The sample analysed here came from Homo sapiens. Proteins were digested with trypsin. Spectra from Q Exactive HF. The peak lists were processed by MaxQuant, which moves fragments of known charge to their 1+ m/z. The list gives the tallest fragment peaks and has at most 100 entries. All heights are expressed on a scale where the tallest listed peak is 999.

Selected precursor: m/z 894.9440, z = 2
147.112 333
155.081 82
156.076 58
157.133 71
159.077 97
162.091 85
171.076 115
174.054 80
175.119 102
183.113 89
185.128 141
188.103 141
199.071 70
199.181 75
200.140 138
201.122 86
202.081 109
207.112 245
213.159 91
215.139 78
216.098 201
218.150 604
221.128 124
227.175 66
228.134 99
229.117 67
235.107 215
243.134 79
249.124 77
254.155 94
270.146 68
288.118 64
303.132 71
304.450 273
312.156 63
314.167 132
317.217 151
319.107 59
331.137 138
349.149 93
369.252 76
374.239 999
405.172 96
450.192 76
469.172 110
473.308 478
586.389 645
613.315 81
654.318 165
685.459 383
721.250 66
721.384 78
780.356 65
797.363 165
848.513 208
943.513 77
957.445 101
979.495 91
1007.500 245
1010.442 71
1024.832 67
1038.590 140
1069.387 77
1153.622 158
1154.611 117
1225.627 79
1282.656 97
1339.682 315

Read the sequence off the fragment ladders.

Precursor (2+) at m/z 894.9440: neutral mass 1787.873 Da.

y-ion ladder, read starting at the C-terminus, from H2O plus a proton (19.018):
y1 147.112: +128.094 = K
y2 218.150: +71.038 = A
y3 317.217: +99.067 = V
y4 374.239: +57.022 = G
y5 473.308: +99.069 = V
y6 586.389: +113.081 = L/I
y7 685.459: +99.070 = V
y8 848.513: +163.054 = Y
y9 1038.590: +190.077 = W(+3.99)
y10 1153.622: +115.032 = D
y11 1282.656: +129.034 = E
y12 1339.682: +57.026 = G
Subtract the last y ion from the whole peptide (MH+): 449.20 = an unread stretch

b series from the N-terminal end, starting value H+ (1.007):
b2 235.107: +234.100 = maybe A + Y, or F + S, or H + P; order not shown
b3 349.149: +114.042 = N
b4 450.192: +101.043 = T

Combined: <gap 234.100>NTGEDW(kyn)YVLVGVAK. These steps give only the mass of each gap. Leu and Ile weigh the same, so both are written L.

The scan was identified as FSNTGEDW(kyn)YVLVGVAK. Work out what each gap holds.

234.100 Da is FS, whose residues add up to 234.100.
Whole peptide: calculated 1787.873 Da, measured 1787.873.

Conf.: 90%
Assigned peaks: 374.239 y4, 586.389 y6, 218.150 y2, 473.308 y5, 685.459 y7, 147.112 y1, 1339.682 y12, 207.112 a2, 235.107 b2, 848.513 y8, 216.098 internal NT, 1153.622 y10, 317.217 y3, 188.103 internal NT-CO, 1038.590 y9, 200.140 y2-H2O, 331.137 b3-H2O, 469.172 internal DW(kyn)Y, 202.081 internal SN, 228.134 internal GVA, 159.077 internal TG, 1282.656 y11, 349.149 b3, 213.159 internal VL, 201.122 y2-NH3, 450.192 b4, 288.118 internal TGE